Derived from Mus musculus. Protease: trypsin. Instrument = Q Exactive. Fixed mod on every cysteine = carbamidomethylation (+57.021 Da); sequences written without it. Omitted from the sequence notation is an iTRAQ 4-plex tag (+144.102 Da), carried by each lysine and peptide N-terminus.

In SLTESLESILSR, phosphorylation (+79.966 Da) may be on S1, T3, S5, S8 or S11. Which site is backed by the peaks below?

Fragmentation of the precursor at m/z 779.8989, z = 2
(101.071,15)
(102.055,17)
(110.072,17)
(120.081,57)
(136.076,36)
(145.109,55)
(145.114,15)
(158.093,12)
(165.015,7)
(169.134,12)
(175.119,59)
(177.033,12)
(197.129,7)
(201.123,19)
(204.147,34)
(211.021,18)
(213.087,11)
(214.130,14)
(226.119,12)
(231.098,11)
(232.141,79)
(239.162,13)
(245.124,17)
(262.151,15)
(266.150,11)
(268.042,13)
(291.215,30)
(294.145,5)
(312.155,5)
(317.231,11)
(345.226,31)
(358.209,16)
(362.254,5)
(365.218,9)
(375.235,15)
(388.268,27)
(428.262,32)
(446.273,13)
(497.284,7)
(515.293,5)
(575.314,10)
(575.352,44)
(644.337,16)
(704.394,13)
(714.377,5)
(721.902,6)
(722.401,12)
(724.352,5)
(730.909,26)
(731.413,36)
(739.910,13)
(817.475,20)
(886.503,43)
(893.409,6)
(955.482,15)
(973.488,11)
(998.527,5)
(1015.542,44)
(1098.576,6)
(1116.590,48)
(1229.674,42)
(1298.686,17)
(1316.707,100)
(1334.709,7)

The location is S5: SLTES(ph)LESILSR. Take b3 at 446.273 and b4 at 575.314: this evidence fits S5 and not T3. Compatible with y5 at 575.352, y6 at 704.394 and y7 at 817.475: S5. Not compatible: S8. A fit to b1 at 232.141, b2 at 345.226 and b3 at 446.273 is obtained with S5 and not with S1.

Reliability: firm
Peak labels: [(102.055, "immonium E"), (145.109, "whole tag"), (158.093, "y1-NH3"), (175.119, "y1"), (201.123, "internal-SI"), (204.147, "a1"), (213.087, "internal-TE-H2O"), (231.098, "internal-TE"), (232.141, "b1"), (245.124, "y2-NH3"), (262.151, "y2"), (317.231, "a2"), (345.226, "b2"), (358.209, "y3-NH3"), (375.235, "y3"), (428.262, "b3-H2O"), (446.273, "b3"), (575.314, "b4"), (575.352, "y5"), (644.337, "b5-H3PO4"), (704.394, "y6"), (730.909, "precursor-H3PO4 2+"), (731.413, "precursor-H3PO4 2+ iso1"), (817.475, "y7"), (886.503, "y8-H3PO4"), (973.488, "b8-H3PO4"), (1015.542, "y9-H3PO4"), (1116.590, "y10-H3PO4"), (1229.674, "y11-H3PO4")]